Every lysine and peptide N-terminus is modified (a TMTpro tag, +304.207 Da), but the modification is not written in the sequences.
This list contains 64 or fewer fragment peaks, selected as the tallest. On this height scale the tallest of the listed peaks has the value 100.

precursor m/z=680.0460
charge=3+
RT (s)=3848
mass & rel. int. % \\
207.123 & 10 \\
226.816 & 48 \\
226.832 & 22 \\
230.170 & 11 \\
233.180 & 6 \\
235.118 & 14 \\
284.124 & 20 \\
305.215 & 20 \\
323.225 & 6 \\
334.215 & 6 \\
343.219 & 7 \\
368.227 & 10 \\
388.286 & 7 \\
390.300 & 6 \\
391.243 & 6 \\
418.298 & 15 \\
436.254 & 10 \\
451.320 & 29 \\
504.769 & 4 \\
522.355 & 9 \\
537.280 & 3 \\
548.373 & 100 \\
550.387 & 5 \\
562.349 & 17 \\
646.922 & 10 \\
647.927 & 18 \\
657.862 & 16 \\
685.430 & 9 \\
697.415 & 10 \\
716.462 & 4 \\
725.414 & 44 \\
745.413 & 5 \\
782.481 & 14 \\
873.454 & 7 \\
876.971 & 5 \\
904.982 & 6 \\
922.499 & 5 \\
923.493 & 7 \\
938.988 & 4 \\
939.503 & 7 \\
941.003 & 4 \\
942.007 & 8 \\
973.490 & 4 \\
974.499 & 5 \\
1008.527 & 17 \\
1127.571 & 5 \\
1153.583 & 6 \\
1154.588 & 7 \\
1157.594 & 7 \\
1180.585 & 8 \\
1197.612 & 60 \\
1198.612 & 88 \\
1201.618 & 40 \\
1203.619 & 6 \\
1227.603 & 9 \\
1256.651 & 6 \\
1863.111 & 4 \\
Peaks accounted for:
- y(1) +K, 451.320
- y(2) +P, 548.373
- y(3) +H, 685.430
- y(3)++, 343.219
- y(4) +P, 782.481
- b(1) +I, 418.298
- b(3) +GS, 562.349
- b(4) +Y, 725.414
- b(7) +PAD, 1008.527
- b(9) +FT, 1256.651
- a(1), 390.300
- a(4), 697.415
- PAD internal, 284.124
- tag ion, 305.215
Best match: IGSYPADFTPHPK - 0.99
Calculated mass: 2037.1181 Da | Matched intensity: 37% | Cleavages seen: 8 of 12 | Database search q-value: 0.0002 | Species: Bdellovibrio bacteriovorus | Precursor neutral mass: 2037.116 Da | Order not fixed by the main ion series: G2-S3, P5-D7, F8-T9

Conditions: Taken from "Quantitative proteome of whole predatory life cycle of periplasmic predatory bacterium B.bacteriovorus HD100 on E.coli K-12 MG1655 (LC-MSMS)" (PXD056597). The biological material was derived from Bdellovibrio bacteriovorus HD100. enzyme=trypsin. Recorded on Orbitrap Fusion Lumos.